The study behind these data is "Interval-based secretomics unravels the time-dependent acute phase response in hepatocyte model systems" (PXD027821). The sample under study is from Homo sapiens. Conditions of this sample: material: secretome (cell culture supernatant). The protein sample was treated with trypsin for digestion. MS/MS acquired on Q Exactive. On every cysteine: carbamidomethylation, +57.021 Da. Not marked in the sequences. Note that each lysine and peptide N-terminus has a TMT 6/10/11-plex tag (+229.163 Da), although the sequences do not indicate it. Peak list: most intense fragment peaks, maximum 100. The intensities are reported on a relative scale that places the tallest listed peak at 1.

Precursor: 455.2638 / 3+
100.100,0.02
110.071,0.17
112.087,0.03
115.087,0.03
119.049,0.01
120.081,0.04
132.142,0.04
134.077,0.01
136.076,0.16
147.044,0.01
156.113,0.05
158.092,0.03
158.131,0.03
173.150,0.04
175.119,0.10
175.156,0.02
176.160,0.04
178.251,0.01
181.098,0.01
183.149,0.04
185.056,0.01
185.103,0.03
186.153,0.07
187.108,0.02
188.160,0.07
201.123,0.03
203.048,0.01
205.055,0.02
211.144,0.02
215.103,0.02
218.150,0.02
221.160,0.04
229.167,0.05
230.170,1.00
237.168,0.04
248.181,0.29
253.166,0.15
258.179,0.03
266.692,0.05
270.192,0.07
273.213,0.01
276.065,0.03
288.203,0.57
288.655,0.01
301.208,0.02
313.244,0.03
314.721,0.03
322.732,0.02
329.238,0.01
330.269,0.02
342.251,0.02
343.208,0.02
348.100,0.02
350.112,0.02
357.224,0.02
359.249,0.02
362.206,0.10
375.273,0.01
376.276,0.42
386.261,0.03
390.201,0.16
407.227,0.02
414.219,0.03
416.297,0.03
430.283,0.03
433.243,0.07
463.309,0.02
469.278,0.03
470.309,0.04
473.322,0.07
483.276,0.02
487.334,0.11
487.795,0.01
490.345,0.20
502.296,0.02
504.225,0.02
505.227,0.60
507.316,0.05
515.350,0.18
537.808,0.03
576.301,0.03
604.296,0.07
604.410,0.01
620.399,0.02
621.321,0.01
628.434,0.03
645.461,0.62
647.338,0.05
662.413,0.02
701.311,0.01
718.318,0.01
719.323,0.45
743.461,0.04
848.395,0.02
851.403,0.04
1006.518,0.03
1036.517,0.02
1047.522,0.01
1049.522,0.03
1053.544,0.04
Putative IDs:
  CDVDIRK (almost certain)
Modified residues: only the fixed ones | Molecular formula: C52[13C]8H104N14[15N]2O17S | Bond coverage: 6 of 6 | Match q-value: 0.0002
Peaks accounted for: 112.087 -> imm R-NH3; 230.170 -> intact tag; 258.179 -> y2-NH3 2+; 266.692 -> y2 2+; 314.721 -> y3-NH3 2+; 359.249 -> y1-NH3; 362.206 -> a1; 376.276 -> y1; 390.201 -> b1; 430.283 -> y5 2+; 487.795 -> y6 2+; 505.227 -> b2; 515.350 -> y2-NH3; 576.301 -> a3; 604.296 -> b3; 628.434 -> y3-NH3; 645.461 -> y3; 701.311 -> b4-H2O; 719.323 -> b4; 743.461 -> y4-NH3